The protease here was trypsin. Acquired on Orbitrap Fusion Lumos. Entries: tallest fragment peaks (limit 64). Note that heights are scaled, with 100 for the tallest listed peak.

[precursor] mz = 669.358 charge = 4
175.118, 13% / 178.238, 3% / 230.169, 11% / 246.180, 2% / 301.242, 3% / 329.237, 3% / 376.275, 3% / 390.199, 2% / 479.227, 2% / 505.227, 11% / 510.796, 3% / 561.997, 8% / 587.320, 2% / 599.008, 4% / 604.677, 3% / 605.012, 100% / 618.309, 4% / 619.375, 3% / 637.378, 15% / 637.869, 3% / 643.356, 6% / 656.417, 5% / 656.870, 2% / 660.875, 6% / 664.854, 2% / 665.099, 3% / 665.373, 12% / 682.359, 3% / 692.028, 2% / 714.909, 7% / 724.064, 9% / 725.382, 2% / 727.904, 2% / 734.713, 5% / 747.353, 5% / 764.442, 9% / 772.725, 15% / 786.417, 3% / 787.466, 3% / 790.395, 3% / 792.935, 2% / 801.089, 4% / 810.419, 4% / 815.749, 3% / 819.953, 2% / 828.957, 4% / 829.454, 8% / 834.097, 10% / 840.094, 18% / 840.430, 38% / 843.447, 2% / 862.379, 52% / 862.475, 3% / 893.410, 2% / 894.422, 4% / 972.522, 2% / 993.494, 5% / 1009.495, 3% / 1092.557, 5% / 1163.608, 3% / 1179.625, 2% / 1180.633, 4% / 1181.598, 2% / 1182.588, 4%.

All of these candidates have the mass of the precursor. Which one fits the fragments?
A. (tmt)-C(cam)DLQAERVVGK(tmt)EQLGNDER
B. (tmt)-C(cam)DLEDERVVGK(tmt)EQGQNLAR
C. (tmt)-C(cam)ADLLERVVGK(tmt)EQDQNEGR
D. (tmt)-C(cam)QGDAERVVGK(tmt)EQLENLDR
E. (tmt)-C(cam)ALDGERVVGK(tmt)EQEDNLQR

(tmt)-C(cam)DLEDERVVGK(tmt)EQGQNLAR, labeled B.

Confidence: 0.99
Fragment ions: y1 at 175.118, intact tag at 230.169, b1 at 390.199, b2 at 505.227, y13+++ at 561.997, b11+++ at 587.320, y14+++ at 605.012, b3 at 618.309, y15+++ at 643.356, parent-H2O++++ at 664.854, parent-NH3++++ at 665.099, y10++ at 665.373, b14+++ at 692.028, y11++ at 714.909, y17+++ at 724.064, b15+++ at 734.713, b4 at 747.353, y12++ at 764.442, b16+++ at 772.725, y7 at 786.417, b17+++ at 810.419, b18+++ at 834.097, b5 at 862.379, b15-H2O++ at 1092.557